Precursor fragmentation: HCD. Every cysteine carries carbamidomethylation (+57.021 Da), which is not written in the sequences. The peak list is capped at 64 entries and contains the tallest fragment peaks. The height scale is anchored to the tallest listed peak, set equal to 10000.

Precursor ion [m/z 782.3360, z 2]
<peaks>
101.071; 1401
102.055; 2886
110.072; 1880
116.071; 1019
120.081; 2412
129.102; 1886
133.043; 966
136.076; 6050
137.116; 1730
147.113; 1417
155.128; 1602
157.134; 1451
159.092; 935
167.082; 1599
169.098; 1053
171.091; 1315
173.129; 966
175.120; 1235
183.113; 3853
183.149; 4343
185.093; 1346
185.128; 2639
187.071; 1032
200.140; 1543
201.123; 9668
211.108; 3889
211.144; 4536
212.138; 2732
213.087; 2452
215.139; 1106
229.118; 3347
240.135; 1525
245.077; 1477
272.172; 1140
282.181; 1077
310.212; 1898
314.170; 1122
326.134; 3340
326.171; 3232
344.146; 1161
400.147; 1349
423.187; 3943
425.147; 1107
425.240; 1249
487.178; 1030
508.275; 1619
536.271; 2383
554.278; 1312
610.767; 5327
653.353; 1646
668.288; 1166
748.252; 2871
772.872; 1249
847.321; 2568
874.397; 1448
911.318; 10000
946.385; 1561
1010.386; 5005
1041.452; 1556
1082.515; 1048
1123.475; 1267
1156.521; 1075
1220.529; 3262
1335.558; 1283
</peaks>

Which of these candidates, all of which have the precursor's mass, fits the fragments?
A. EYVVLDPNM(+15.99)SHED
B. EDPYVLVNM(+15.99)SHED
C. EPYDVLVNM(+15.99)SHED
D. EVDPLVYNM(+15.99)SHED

D, peptide EVDPLVYNM(+15.99)SHED.

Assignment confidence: 99%
Peaks accounted for:
400.147 → y(3)
487.178 → y(4)
748.252 → y(6)
911.318 → y(7)
1010.386 → y(8)
1123.475 → y(9)
1220.529 → y(10)
610.767 → y(10)++
1335.558 → y(11)
668.288 → y(11)++
229.118 → b(2)
344.146 → b(3)
554.278 → b(5)
653.353 → b(6)
245.077 → y(2)-H2O
847.321 → y(7)-CH4SO
946.385 → y(8)-CH4SO
1156.521 → y(10)-CH4SO
211.108 → b(2)-H2O
326.134 → b(3)-H2O
423.187 → b(4)-H2O
536.271 → b(5)-H2O
102.055 → a(1)
201.123 → a(2)
183.149 → int(PL-CO)
185.093 → int(DP-CO)
211.144 → int(PL)
213.087 → int(DP)
310.212 → int(PLV)
326.171 → int(DPL)
425.147 → int(YNM(+15.99))
425.240 → int(VDPL)
110.072 → imm. H
136.076 → imm. Y